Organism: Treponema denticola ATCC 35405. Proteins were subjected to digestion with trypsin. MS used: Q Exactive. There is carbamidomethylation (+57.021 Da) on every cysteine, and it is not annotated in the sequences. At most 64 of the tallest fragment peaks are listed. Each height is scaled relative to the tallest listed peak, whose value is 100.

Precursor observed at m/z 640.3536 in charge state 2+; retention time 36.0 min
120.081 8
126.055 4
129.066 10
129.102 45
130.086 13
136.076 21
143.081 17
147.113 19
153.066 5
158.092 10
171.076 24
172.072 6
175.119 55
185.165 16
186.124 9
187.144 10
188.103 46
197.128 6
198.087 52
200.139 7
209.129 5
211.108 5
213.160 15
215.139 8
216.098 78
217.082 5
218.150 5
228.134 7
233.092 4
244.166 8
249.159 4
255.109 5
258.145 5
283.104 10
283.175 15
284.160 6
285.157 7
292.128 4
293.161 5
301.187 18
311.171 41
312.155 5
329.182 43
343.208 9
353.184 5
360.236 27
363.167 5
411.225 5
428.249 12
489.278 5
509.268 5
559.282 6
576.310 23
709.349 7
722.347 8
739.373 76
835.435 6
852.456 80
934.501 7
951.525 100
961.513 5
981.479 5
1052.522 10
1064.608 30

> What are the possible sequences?
NTIVIYSEGKR
P(correct): 0.99

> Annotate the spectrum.
136.076 is Y immonium, 158.092 is y1-NH3+, 175.119 is y1+, 185.165 is int(IV-CO), 186.124 is int(GK), 187.144 is int(TI-CO), 188.103 is a2+, 197.128 is int(TI-H2O), 198.087 is b2-H2O+, 213.160 is int(IV), 215.139 is int(TI), 216.098 is b2+, 217.082 is int(SE), 301.187 is a3+, 311.171 is b3-H2O+, 312.155 is b3-NH3+, 329.182 is b3+, 343.208 is y3-NH3+, 360.236 is y3+, 411.225 is b4-NH3+, 428.249 is b4+, 489.278 is y4+, 559.282 is y5-NH3+, 576.310 is y5+, 722.347 is y6-NH3+, 739.373 is y6+, 835.435 is y7-NH3+, 852.456 is y7+, 934.501 is y8-NH3+, 951.525 is y8+, 1064.608 is y9+

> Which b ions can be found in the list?
b2, b3 and b4.

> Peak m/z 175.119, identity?
Identity of m/z 175.119: y1+ - the last residue (R), charge 1+.

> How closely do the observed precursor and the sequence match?
Calculation gives m/z 640.3539, hence an error of -0.4 ppm.